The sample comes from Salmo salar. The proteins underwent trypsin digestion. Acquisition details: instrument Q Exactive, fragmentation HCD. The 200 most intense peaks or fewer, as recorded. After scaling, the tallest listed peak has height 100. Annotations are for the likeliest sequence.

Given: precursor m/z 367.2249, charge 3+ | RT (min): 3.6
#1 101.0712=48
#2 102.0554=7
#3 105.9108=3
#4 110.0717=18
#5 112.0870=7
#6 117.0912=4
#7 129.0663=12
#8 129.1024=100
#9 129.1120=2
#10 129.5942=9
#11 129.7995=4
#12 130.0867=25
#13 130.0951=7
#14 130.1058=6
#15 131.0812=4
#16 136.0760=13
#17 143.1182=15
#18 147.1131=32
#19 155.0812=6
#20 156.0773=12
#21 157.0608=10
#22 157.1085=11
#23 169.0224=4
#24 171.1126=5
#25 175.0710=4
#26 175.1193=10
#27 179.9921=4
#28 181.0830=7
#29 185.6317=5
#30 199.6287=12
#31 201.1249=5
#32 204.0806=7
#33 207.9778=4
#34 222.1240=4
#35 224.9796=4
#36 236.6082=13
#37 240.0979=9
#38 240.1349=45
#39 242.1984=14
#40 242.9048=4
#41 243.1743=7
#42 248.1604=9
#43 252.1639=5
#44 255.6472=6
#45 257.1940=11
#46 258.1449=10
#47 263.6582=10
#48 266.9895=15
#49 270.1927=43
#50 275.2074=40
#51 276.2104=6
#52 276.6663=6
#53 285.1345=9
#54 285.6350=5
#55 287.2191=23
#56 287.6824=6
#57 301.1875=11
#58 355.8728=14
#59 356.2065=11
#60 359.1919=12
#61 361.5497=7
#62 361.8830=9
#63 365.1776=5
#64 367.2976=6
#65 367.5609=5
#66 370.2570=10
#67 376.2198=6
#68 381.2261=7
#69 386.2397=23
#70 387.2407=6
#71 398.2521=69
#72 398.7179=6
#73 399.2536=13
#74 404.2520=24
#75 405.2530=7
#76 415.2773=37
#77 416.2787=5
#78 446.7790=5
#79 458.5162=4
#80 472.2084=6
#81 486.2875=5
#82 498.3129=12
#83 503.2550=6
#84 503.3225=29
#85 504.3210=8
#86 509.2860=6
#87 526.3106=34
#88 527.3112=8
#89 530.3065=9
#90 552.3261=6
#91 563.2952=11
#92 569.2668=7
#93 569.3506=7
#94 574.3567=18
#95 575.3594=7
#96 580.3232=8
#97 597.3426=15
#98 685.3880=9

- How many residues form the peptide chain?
  Number of residues: 9.

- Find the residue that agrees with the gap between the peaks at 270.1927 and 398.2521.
  The difference is 128.0594, which corresponds to glutamine (Q), residue mass 128.0586.

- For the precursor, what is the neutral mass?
  A neutral mass of 1098.653 Da follows from (m/z − 1.00728) × 3.

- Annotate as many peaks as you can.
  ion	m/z
y1 +K	147.1131
y2 +K	275.2074
y3 +E	404.2520
y4 +V	503.3225
y4++	252.1639
y5 +A	574.3567
y5++	287.6824
b2 +RI	270.1927
b3 +Q	398.2521
b3++	199.6287
b4 +Q	526.3106
b4++	263.6582
b5 +A	597.3426
y1-H2O	129.1024
y1-NH3	130.0867
y2-NH3++	129.5942
y3-H2O	386.2397
y4-NH3	486.2875
y6-NH3	685.3880
b3-NH3	381.2261
b4-NH3	509.2860
b5-NH3	580.3232
a1	129.1120
a2	242.1984
a3	370.2570
a4	498.3129
a5	569.3506
prec-NH3+++	361.5497
internal-AV-CO	143.1182
internal-AV	171.1126
internal-EK-H2O	240.1349
internal-EK	258.1449
imm Q	101.0712
imm E	102.0554
imm R-NH3	112.0870
y2 iso1	276.2104
prec-NH3+++ iso1	361.8830
y3-H2O iso1	387.2407
b3 iso1	399.2536
y3 iso1	405.2530
y4 iso1	504.3210
b4 iso1	527.3112
y5 iso1	575.3594

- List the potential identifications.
  RIQQAVEKK, 0.99